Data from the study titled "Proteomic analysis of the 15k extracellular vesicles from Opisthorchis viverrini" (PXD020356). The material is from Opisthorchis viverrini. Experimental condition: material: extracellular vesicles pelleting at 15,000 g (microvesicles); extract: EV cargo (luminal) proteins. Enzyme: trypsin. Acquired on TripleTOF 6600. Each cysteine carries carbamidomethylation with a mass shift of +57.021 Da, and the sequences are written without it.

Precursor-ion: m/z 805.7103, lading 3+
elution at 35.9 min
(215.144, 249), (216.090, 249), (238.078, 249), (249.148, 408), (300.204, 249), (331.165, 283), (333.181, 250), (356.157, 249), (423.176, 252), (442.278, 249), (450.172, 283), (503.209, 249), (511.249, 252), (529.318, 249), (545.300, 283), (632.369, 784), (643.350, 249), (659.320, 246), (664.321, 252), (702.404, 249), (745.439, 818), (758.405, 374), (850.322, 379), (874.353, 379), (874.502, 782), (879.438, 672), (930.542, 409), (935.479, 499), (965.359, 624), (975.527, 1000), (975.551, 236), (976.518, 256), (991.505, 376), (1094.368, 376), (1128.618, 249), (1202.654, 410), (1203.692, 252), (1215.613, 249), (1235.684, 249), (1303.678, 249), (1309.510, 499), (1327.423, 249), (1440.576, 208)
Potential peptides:
1. GGATSEAM(ox)EDFTGGLTEIVSLGEK: highly likely
Modifications: oxidation on M8
Theoretical neutral mass: 2414.1159 Da
Mass error: -2.8 ppm
Share of listed intensity explained: 43%
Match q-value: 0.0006
Neutral mass: 2414.109 Da
Order not fixed by the main ion series: G1-E6, A7-E9, F11-T12, G13-L15, V19-L21, G22-K24
Matched peaks: 333.181 -> y3 | 356.157 -> b5-H2O | 503.209 -> b6 | 632.369 -> y6 | 643.350 -> y13-H2O^2 | 745.439 -> y7 | 850.322 -> b9 | 874.502 -> y8 | 965.359 -> b10 | 975.527 -> y9 | 1128.618 -> y11-NH3 | 1202.654 -> y12 | 1309.510 -> b14-H2O | 1440.576 -> b15